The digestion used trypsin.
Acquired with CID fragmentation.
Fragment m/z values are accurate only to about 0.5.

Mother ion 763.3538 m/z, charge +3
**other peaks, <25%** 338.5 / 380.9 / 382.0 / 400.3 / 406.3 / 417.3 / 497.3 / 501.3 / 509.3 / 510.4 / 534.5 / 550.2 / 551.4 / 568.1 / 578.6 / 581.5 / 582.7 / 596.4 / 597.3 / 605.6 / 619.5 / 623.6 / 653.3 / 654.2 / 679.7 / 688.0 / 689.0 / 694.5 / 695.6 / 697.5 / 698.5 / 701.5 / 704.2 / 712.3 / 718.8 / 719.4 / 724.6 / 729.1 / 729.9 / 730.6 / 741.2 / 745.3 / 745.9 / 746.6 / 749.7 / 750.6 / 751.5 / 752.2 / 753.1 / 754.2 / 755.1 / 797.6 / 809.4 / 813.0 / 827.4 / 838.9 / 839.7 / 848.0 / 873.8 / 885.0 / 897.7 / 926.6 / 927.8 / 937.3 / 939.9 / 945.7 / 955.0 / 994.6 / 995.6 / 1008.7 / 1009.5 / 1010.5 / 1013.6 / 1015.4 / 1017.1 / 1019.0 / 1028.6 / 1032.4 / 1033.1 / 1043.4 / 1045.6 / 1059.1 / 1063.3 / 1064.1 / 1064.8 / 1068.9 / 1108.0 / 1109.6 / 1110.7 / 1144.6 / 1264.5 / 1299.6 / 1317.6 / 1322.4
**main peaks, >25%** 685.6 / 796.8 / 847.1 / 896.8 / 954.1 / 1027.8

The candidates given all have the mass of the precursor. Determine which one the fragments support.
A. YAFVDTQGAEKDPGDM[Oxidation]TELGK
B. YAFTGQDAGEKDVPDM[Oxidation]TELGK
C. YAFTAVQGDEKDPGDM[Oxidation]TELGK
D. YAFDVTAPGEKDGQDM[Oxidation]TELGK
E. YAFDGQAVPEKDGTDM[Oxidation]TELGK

Candidate D. Matched b and y fragment ions: 15 for A, 10 for B, 13 for C, 19 for D and 13 for E.

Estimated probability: 99%
Assigned peaks: 497.3 [b4], 596.4 [b5], 597.3 [b5 isotope], 685.6 [y19^3], 694.5 [y6], 697.5 [b6], 698.5 [b6 isotope], 796.8 [y15^2], 809.4 [y7], 847.1 [y16^2], 896.8 [y17^2], 954.1 [y18^2], 994.6 [y9], 995.6 [y9 isotope], 1019.0 [y19-H2O^2 or y19-NH3^2], 1027.8 [y19^2], 1109.6 [y10], 1110.7 [y10 isotope]